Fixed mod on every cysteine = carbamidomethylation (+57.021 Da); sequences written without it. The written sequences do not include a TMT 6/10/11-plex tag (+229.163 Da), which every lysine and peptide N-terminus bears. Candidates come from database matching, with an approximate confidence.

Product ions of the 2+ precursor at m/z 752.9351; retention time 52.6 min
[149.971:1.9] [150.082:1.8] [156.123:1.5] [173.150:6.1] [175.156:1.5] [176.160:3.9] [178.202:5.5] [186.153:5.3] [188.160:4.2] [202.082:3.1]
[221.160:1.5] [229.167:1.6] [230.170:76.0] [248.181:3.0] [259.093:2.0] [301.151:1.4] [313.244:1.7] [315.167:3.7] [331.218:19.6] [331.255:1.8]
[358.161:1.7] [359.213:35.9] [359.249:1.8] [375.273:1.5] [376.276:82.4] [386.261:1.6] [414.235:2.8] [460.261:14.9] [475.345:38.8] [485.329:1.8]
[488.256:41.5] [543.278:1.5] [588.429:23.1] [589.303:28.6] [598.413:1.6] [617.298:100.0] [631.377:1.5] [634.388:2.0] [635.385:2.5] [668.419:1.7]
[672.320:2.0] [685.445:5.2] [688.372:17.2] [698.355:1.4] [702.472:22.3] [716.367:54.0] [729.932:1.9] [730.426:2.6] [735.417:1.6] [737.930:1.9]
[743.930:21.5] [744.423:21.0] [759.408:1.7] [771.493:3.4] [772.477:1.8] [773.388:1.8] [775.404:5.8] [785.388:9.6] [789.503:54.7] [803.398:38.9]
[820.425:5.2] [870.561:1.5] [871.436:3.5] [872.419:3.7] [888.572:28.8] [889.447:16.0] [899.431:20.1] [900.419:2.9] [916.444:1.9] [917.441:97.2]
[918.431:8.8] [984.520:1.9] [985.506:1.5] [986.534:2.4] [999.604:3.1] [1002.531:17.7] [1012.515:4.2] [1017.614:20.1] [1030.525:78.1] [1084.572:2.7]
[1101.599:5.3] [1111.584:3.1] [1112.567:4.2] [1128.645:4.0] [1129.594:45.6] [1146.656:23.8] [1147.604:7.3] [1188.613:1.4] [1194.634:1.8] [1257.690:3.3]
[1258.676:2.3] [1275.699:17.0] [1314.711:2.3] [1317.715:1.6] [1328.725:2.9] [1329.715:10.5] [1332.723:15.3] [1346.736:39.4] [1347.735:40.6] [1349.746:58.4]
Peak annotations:
ion	m/z
y1 +K	376.276
y2 +V	475.345
y3 +L	588.429
y4 +N	702.472
y5 +S	789.503
y6 +V	888.572
y7 +E	1017.614
y8 +E	1146.656
b1 +E	359.213
b2 +E	488.256
b3 +E	617.298
b4 +V	716.367
b5 +S	803.398
b6 +N	917.441
b7 +L	1030.525
b8 +V	1129.594
y1-NH3	359.249
y4-NH3	685.445
y5-H2O	771.493
y5-NH3	772.477
y6-H2O	870.561
y7-H2O	999.604
y8-H2O	1128.645
b4-H2O	698.355
b5-H2O	785.388
b6-H2O	899.431
b6-NH3	900.419
b7-H2O	1012.515
b8-H2O	1111.584
b8-NH3	1112.567
a1	331.218
a2	460.261
a3	589.303
a4	688.372
a5	775.404
a6	889.447
a7	1002.531
a8	1101.599
p-H2O^2+	743.930
p-NH3^2+	744.423
int(SN)	202.082
int(EE)	259.093
int(VSN)	301.151
int(SNL)	315.167
int(EEV)	358.161
int(VSNL)	414.235
whole tag	230.170
What it could be:
1. EEEVSNLVK (confidence 0.99)
Calculated monoisotopic mass: 1503.8550 Da | Explained intensity: 78% | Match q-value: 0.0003 | Precursor neutral mass: 1503.856 Da | Residues whose order the peaks leave open: none

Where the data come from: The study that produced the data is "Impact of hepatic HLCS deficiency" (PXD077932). Organism of origin: Mus musculus. Conditions of this sample: run type: fraction series; material: liver; genotype: Hlcs floxed; time: 24 h fasted; tmt mix: eGFP-injected control and iCre-injected Hlcs liver knockout; fraction: 18. enzyme=trypsin. Instrument: Orbitrap Fusion Lumos, HCD.